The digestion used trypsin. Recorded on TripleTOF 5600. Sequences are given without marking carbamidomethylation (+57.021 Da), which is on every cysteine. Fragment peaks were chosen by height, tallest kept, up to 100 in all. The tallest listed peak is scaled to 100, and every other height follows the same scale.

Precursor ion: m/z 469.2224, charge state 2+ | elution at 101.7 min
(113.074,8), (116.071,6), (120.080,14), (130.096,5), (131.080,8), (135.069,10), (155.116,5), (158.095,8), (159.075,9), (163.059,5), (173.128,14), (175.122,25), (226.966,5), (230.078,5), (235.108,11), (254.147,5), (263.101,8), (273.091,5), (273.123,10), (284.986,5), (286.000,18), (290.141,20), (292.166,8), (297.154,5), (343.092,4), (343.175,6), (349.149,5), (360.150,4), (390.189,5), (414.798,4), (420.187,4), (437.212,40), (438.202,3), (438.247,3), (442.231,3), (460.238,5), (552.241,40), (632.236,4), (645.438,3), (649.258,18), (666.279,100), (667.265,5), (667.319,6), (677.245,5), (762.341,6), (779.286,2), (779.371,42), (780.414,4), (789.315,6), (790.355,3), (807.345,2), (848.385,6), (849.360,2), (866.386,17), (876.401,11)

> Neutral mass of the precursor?
Multiplying (m/z − 1.00728) by 2 gives a neutral mass of 936.430 Da.

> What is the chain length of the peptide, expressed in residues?
8 amino acid residues.

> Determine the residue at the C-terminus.
Arginine (R)

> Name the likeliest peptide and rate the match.
ASLNDFDR (firm)

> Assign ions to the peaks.
y2 = 290.14; y3 = 437.21; y4 = 552.24; y5 = 666.28; y6 = 779.37; y6^2 = 390.19; y7 = 866.39; b2 = 159.08; y1-NH3 = 158.10; y2-NH3 = 273.12; y3-NH3 = 420.19; y5-NH3 = 649.26; y6-NH3 = 762.34; y7-H2O = 848.39; y7-NH3 = 849.36; b3-H2O = 254.15; a2 = 131.08; DF-CO internal = 235.11; DF internal = 263.10; F immonium = 120.08

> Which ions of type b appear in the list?
b2.

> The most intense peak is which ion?
m/z 666.279 = y5; the last 5 residues (NDFDR), charge 1+.

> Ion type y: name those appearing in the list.
y2, y3, y4, y5, y6 and y7.

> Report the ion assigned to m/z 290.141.
The signal at m/z 290.141 corresponds to y2, namely the last 2 residues (DR), charge 1+.